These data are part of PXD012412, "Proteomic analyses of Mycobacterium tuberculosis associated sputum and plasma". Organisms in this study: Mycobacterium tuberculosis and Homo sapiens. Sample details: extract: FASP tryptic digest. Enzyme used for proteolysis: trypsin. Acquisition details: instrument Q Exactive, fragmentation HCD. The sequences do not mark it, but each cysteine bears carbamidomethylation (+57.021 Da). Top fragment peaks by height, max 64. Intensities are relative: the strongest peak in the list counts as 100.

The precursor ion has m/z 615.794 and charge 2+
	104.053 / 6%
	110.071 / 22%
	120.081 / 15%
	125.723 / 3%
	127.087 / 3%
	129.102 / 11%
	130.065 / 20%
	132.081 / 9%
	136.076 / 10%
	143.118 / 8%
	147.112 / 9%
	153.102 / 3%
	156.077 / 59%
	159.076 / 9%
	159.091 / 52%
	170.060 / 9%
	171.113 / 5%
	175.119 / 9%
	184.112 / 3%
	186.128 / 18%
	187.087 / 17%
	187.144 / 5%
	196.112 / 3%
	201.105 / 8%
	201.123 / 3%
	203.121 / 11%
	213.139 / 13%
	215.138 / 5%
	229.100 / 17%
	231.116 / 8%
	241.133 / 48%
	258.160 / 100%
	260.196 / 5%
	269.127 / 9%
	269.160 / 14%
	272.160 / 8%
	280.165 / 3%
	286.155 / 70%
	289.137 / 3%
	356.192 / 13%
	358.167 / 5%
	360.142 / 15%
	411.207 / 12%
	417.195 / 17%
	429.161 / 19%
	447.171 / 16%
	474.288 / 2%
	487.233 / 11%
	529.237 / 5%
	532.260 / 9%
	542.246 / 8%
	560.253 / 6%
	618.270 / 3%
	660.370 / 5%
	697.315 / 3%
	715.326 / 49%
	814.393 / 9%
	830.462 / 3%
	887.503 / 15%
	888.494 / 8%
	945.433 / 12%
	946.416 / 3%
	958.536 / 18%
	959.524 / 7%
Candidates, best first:
1) WVMVPMMSLH | confident
PTMs: none
Formula: C56H87N13O12S3
Theoretical neutral mass: 1229.5759 Da
Cleavages seen: 8 of 9
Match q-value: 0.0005
Observed mass: 1229.573 Da
Peptide ends: one end was not made by the enzyme
Annotated peaks: 104.053 (imm(M)) | 110.071 (imm(H)) | 156.077 (y1) | 159.091 (imm(W)) | 201.105 (internal PM-CO) | 201.123 (internal SL) | 203.121 (internal VM-CO) | 229.100 (internal PM) | 231.116 (internal VM) | 258.160 (a2) | 269.160 (y2) | 286.155 (b2) | 356.192 (y3) | 358.167 (y6²⁺) | 360.142 (internal PMM) | 417.195 (b3) | 447.171 (internal PMMS) | 487.233 (y4) | 560.253 (internal PMMSL) | 618.270 (y5) | 697.315 (y6-H2O) | 715.326 (y6) | 814.393 (y7) | 945.433 (y8)